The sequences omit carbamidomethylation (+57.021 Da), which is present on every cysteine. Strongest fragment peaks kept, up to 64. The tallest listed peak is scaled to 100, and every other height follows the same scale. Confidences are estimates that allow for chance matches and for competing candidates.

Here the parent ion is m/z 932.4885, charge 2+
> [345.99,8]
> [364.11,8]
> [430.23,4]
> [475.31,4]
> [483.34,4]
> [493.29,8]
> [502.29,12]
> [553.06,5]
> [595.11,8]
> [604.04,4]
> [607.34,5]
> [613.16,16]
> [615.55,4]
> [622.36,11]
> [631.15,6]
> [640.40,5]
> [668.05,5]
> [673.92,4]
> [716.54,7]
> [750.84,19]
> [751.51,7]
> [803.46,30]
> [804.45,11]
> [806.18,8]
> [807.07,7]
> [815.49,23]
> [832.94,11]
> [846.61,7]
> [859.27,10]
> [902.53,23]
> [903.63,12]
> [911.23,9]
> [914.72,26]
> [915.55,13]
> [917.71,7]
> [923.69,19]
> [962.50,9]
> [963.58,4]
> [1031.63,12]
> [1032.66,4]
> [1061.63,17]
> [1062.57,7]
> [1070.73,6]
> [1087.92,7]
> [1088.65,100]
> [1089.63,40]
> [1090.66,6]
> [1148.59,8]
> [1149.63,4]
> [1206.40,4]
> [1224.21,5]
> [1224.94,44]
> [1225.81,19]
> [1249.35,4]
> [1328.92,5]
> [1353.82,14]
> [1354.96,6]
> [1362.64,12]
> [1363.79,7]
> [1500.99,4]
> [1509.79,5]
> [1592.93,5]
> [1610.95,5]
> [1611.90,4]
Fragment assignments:
502.29  y4
615.55  y5
716.54  y6
803.46  y7
902.53  y8
1031.63  y9
1088.65  y10
1224.94  y11
613.16  y11^2
1353.82  y12
1500.99  y13
750.84  y13^2
859.27  y15^2
364.11  b3
640.40  b5
962.50  b8
1061.63  b9
1148.59  b10
1362.64  b12
1509.79  b13
1610.95  b14
806.18  b14^2
1070.73  y10-H2O
345.99  b3-H2O
493.29  b4-H2O
622.36  b5-H2O
1592.93  b14-H2O
483.34  a4
815.49  b7-H2O or y14^2
923.69  precursor-H2O^2
804.45  y7 13C
903.63  y8 13C
963.58  b8 13C
1032.66  y9 13C
1062.57  b9 13C
1089.63  y10 13C
1149.63  b10 13C
1225.81  y11 13C
1354.96  y12 13C
1363.79  b12 13C
Putative peptide: FSEFEK[+8.0142]GEVSTLFTVK[+8.0142]
Posterior probability: 99%
Theoretical neutral mass: 1862.9637 Da | Bond coverage: 13 of 15 | From protein: Uncharacterized protein (NWMN_0347, A0A0H3K6W6) | Residues: 32-47 | Taxon: Staphylococcus aureus | Order not fixed by the main ion series: S2-E3, V15-K16

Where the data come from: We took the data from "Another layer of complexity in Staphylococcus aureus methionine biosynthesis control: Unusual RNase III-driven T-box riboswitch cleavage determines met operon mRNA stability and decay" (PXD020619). Species sampled: Staphylococcus aureus subsp. aureus str. Newman. The sample: strain: Newman; material: cells; medium: chemically defined medium without methionine; treatment: methionine addition after methionine deprivation; dose: 10 mM methionine. Cleaved with trypsin. Fragment masses are of low resolution, good to about 0.5 m/z.